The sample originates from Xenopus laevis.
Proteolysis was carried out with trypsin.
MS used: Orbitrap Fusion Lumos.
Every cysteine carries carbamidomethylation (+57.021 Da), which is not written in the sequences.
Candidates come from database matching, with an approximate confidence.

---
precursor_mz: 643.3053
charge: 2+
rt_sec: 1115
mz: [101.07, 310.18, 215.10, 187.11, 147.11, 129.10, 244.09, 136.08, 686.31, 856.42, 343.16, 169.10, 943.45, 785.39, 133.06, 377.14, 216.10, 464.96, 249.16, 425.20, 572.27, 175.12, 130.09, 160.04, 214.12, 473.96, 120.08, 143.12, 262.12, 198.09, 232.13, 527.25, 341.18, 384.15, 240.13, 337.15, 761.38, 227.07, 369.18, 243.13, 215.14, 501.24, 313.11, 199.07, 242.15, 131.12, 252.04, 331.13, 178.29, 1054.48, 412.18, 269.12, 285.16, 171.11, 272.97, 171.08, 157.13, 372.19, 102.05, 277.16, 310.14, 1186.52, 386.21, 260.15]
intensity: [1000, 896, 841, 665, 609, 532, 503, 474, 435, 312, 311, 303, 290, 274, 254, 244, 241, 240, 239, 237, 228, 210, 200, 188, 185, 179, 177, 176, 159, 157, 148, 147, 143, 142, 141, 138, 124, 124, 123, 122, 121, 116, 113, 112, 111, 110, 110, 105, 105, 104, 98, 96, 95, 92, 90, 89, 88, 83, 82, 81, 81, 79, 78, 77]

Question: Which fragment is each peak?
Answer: 147.11 y1, 310.18 y2, 425.20 y3, 572.27 y4, 686.31 y5, 785.39 y6, 856.42 y7, 943.45 y8, 215.10 b2, 343.16 b3, 501.24 b5, 129.10 y1-18, 130.09 y1-17, 1054.48 y9-17, 527.25 y9-18^2, 412.18 b4-18, 187.11 a2, 143.12 AV-28 internal, 171.11 AV internal, 198.09 QS-18 internal, 214.12 VN internal, 216.10 QS internal, 244.09 DQ internal, 262.12 NF internal, 285.16 AVN internal, 313.11 DQS-18 internal, 331.13 DQS internal, 372.19 SAVN internal, 377.14 NFD internal, 386.21 QSAV internal, 101.07 Q immonium, 120.08 F immonium, 136.08 Y immonium

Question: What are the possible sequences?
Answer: VDQSAVNFDYK (secure)

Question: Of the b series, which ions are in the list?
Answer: b2, b3 and b5.

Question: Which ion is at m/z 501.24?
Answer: The annotation at m/z 501.24 is b5, which stands for the first 5 residues (VDQSA), charge 1+.

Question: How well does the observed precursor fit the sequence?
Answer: m/z (calc) = 643.3066; error = -2.0 ppm.